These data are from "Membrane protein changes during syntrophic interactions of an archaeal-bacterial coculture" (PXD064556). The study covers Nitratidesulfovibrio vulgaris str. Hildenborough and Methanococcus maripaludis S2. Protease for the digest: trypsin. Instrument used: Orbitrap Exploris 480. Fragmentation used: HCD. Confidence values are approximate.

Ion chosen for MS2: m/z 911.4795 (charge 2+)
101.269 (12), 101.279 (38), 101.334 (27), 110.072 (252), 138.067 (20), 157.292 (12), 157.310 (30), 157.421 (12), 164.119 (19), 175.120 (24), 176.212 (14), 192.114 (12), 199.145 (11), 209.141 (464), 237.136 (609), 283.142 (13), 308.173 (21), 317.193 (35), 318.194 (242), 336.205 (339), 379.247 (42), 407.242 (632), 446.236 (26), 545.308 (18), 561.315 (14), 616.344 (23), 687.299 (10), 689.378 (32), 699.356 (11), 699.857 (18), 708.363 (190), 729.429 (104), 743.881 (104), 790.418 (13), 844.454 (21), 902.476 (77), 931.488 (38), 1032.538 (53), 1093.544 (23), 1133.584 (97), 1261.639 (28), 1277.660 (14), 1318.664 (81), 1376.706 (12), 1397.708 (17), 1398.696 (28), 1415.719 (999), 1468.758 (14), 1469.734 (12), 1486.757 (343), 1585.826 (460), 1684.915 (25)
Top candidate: HVVAPGQTTSDLAVEAAR (confident, 99%)
PTMs: none | Precursor mass error: +3.5 ppm | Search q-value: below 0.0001 | Measured neutral mass: 1820.944 Da
Assigned peaks: [(110.072, "imm H"), (175.120, "y1"), (199.145, "internal-VV"), (209.141, "a2"), (237.136, "b2"), (283.142, "internal-PGQ"), (317.193, "y3"), (318.194, "b3-H2O"), (336.205, "b3"), (379.247, "a4"), (407.242, "b4"), (446.236, "y4"), (545.308, "y5"), (561.315, "b6"), (616.344, "y6"), (689.378, "b7"), (699.356, "y14-H2O^2+"), (699.857, "y14-H2O^2+ M+1"), (708.363, "y14^2+"), (729.429, "y7"), (743.881, "y15^2+"), (790.418, "b8"), (844.454, "y8"), (902.476, "p-H2O^2+"), (931.488, "y9"), (1032.538, "y10"), (1133.584, "y11"), (1261.639, "y12"), (1277.660, "b13"), (1318.664, "y13"), (1397.708, "y14-H2O"), (1398.696, "y14-NH3"), (1415.719, "y14"), (1468.758, "y15-H2O"), (1469.734, "y15-NH3"), (1486.757, "y15"), (1585.826, "y16")]